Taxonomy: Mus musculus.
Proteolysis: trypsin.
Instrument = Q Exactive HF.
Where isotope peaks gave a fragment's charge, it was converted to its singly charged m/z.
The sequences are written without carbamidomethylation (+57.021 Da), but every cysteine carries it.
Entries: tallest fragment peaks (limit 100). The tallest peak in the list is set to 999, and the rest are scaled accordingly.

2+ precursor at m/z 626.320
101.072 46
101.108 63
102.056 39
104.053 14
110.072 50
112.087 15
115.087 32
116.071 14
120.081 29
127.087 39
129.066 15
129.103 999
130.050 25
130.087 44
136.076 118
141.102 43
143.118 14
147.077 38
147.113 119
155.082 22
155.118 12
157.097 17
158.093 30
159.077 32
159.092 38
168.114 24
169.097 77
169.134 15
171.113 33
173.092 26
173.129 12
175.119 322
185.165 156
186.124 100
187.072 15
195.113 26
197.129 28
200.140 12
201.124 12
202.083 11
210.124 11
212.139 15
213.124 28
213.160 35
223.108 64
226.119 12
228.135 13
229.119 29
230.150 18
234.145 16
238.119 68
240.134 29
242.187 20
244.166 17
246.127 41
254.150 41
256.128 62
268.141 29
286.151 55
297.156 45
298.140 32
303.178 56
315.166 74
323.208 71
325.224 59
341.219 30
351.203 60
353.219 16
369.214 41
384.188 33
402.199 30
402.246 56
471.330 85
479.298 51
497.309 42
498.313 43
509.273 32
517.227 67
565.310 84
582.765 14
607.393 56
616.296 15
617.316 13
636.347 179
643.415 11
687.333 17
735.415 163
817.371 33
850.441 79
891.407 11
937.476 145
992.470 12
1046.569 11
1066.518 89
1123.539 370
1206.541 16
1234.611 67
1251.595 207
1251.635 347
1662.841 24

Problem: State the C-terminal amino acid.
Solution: That is arginine (R).

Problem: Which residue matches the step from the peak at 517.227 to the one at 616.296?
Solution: Difference 99.069, in line with valine (V) (residue mass 99.068).

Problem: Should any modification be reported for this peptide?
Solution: None.

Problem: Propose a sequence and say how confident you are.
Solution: KGESDVAYVQR, confident, 99%

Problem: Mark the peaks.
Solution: 175.12 y1, 303.18 y2, 402.25 y3, 565.31 y4, 636.35 y5, 735.42 y6, 850.44 y7, 937.48 y8, 1066.52 y9, 1123.54 y10, 186.12 b2, 315.17 b3, 402.20 b4, 517.23 b5, 616.30 b6, 687.33 b7, 158.09 y1-NH3, 286.15 y2-NH3, 168.11 b2-H2O, 169.10 b2-NH3, 297.16 b3-H2O, 298.14 b3-NH3, 384.19 b4-H2O, 101.11 a1, 617.32 prec-H2O++, 1251.64 prec, 101.07 imm. Q, 102.06 imm. E, 112.09 imm. R-NH3, 136.08 imm. Y

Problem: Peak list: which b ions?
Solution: b2, b3, b4, b5, b6 and b7.